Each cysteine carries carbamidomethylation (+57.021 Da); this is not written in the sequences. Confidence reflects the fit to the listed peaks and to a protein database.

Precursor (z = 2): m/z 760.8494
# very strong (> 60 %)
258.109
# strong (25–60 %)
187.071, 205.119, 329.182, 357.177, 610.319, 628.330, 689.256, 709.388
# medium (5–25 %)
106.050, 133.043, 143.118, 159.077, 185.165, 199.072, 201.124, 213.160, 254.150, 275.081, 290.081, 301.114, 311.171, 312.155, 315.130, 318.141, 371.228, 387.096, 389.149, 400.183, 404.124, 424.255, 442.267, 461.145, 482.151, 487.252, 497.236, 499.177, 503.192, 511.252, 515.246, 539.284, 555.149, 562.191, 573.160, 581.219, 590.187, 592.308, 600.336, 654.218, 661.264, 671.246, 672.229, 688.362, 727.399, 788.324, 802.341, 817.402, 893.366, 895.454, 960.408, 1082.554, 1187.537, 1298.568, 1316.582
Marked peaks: 106.05 (y1+ +S); 205.12 (y2+ +V); 893.37 (y8+); 187.07 (b2+ +GE); 258.11 (b3+ +A); 357.18 (b4+ +V); 515.25 (b6+ +GT); 628.33 (b7+ +L); 727.40 (b8+ +V); 1187.54 (b12+); 1316.58 (b13+ +E); 497.24 (b6-H2O+); 610.32 (b7-H2O+); 709.39 (b8-H2O+); 895.45 (b10-H2O+); 1298.57 (b13-H2O+); 159.08 (a2+); 329.18 (a4+); 487.25 (a6+); 600.34 (a7+); 185.17 (int. LV-CO); 213.16 (int. LV); 275.08 (int. NC); 290.08 (int. CE); 301.11 (int. GEN); 371.23 (int. VGTL); 389.15 (int. CEV); 400.18 (int. VGEN); 404.12 (int. ENC); 461.15 (int. GENC); 503.19 (int. NCEV); 133.04 (imm(C(cam)))
Likeliest peptide: GEAVGTLVGENCEVS
Certainty: near certain, 99%
Modified residues: only the fixed ones | Monoisotopic mass: 1519.6824 Da | Mass error: +1.2 ppm | Explained intensity: 69% | Backbone bonds with an ion: 9 of 14 | Protein: Uridylate kinase (pyrH, P74457) | Protein positions: 246-260 | Taxon: Synechocystis sp. | Observed mass: 1519.684 Da | Stretches of unproven order: G1-E2, G5-T6, G9-C12

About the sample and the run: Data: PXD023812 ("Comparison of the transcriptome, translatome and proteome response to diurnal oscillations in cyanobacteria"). The origin of the sample is Synechocystis sp. PCC 6803 substr. GT-I. The study asks why oscillating transcription under day-night cycles does not translate into oscillating protein levels in cyanobacteria. Synechocystis sp. PCC 6803 was grown in a turbidostat photobioreactor under an artificial sinusoidal day-night light regime and sampled at five diurnal time points in duplicate. The runs are the shotgun proteomics layer of a transcriptome, translatome and proteome comparison. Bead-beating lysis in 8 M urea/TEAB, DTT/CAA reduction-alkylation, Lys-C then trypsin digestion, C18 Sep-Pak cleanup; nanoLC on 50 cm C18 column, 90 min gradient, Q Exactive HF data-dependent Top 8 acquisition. The protease used was trypsin. MS/MS on Q Exactive HF, fragmentation by HCD.